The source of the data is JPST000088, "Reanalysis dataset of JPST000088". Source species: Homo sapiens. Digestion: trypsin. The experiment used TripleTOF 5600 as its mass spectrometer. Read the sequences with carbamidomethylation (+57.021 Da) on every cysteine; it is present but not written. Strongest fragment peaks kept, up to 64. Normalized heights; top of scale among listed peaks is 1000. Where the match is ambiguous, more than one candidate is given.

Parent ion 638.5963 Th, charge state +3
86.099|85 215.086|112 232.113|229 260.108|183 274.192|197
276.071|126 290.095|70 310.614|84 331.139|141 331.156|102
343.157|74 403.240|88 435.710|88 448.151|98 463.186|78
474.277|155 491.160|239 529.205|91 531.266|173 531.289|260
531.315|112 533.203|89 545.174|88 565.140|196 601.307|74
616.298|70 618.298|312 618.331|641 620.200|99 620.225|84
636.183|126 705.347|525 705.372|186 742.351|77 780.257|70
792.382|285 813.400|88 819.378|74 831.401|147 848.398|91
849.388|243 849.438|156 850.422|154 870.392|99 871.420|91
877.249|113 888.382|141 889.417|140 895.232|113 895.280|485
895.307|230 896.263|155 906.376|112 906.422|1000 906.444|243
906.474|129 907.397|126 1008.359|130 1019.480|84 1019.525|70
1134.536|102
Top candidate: CVACECDLGGSSSGAEVR
Reliability: almost certain
Mods: only the fixed ones
Monoisotopic mass: 1912.7713 Da
Mass error: -2.2 ppm
Matched intensity: 50%
Backbone bonds with an ion: 11 of 17
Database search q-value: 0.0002
From protein: LIM domain only protein 7 (LMO7, Q8WWI1)
Organism: Homo sapiens
Precursor neutral mass: 1912.767 Da
Residues whose order the peaks leave open: C1-V2, C4-E5, G14-E16, V17-R18
Annotation:
86.099,L/I immonium
232.113,a2
260.108,b2
274.192,y2
331.139,b3
531.289,y5
565.140,internal CECD
618.331,y6
620.225,b5
705.347,y7
780.257,b6
792.382,y8
831.401,y9-H2O
877.249,b7-H2O
889.417,y10-NH3
895.280,b7
906.422,y10
1008.359,b8
1019.525,y11
1134.536,y12